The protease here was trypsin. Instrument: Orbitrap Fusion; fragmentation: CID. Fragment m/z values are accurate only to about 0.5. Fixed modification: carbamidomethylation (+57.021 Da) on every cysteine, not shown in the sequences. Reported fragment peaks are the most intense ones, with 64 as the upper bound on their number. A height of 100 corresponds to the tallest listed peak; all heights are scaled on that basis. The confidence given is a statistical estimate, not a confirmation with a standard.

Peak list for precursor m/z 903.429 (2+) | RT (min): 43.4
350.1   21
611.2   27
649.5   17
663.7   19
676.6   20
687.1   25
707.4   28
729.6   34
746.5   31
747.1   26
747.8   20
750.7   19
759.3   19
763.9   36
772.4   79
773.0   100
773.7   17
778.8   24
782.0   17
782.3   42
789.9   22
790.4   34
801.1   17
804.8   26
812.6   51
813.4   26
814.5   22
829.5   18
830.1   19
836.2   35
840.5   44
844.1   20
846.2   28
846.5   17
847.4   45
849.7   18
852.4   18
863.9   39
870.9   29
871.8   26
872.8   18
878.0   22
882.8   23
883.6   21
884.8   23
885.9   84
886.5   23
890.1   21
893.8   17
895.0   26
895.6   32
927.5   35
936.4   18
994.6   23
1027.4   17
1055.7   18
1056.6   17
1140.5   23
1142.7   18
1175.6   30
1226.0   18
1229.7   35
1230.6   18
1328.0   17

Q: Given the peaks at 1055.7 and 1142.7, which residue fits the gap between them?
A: The distance between the peaks is 87.0, which fits the residue mass of serine (S), 87.0.

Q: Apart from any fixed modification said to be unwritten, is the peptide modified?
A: None to report.

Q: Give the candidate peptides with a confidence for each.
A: FDSINSSKDFGGAAFSR, probability 0.99

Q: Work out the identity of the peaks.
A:
b3: 350.1
y15^2: 772.4
y8: 812.6
y8 iso1: 813.4
y16^2: 830.1
y9: 927.5
b9: 994.6
y10: 1055.7
y11: 1142.7
y12: 1229.7
y12 iso1: 1230.6